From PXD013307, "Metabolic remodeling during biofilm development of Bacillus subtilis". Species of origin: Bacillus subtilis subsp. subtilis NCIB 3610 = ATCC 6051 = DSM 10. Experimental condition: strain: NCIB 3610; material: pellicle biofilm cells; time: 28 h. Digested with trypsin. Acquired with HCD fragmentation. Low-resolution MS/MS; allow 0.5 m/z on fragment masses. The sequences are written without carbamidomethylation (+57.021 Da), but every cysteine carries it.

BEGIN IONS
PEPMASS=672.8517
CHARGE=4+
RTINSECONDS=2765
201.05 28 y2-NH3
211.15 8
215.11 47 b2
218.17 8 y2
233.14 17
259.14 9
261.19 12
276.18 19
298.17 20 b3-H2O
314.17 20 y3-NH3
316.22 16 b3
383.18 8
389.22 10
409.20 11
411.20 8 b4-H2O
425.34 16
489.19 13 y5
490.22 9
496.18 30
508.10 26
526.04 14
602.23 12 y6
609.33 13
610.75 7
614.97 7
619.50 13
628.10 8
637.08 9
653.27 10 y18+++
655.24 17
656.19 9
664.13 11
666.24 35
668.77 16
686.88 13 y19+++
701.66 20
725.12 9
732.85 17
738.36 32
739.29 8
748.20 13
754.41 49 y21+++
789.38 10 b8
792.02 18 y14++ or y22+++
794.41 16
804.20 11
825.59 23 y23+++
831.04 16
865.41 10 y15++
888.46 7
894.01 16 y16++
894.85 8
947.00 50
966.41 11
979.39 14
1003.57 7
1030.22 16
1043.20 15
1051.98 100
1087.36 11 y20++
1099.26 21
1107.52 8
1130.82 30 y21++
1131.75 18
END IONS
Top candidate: TLTISDTGIGM(+15.99)TKDELEQHLGTIAK [almost certain]
Modifications: oxidation on M11
Formula: C114H194N30O42S
Theoretical neutral mass: 2687.3688 Da
Error: +3.3 ppm
Bonds covered: 12 of 24
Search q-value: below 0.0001
Organism: Bacillus subtilis
Precursor neutral mass: 2687.378 Da